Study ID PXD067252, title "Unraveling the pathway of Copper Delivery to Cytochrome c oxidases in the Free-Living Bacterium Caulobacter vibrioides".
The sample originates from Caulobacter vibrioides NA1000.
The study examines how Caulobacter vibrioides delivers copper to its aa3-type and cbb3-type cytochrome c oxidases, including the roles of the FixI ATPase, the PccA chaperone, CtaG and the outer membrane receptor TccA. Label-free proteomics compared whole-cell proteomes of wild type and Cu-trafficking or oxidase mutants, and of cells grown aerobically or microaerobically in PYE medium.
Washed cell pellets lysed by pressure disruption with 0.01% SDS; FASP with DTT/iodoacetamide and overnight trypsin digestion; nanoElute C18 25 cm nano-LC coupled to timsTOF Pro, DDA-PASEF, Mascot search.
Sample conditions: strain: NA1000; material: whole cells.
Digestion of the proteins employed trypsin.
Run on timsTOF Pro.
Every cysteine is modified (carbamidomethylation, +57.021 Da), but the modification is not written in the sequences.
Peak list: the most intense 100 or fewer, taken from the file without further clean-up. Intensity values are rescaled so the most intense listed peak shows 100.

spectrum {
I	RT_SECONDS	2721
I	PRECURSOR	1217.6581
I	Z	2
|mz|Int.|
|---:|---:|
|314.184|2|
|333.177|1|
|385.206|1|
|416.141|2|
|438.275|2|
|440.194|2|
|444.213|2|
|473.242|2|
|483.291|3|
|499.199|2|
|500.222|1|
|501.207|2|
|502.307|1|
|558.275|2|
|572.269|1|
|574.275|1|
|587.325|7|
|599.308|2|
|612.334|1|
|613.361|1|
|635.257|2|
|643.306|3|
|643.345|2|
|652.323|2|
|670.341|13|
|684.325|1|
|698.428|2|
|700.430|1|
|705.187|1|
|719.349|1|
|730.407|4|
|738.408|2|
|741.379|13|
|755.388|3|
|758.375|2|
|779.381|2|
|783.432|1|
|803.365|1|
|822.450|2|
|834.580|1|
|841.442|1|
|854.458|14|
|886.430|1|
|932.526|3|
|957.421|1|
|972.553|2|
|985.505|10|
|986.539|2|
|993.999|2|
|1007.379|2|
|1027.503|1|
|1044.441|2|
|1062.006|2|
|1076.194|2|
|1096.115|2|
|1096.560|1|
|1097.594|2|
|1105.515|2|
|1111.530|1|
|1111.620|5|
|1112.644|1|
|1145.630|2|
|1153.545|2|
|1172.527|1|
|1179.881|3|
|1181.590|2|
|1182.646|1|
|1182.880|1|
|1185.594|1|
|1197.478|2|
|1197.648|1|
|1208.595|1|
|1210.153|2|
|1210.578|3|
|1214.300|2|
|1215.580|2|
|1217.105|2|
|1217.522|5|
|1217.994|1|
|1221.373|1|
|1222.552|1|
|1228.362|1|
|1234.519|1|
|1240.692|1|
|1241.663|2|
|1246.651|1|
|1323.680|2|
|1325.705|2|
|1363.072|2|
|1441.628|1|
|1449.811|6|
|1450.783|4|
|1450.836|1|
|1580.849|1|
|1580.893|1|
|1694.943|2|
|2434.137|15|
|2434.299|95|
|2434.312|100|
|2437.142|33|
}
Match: LEEAGAVAIMPLGAPIGSGLGIQNR (good, 90%)
Mods: none; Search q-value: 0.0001; Protein: Thiazole synthase (thiG, B8GWN0)
Peak assignments:
- 587.325: y5
- 1111.620: y11
- 1182.646: y12
- 1449.811: y15
- 1580.849: y16
- 932.526: y19++
- 670.341: b7
- 741.379: b8
- 854.458: b9
- 985.505: b10
- 1323.680: b14
- 652.323: b7-H2O
- 2434.312: parent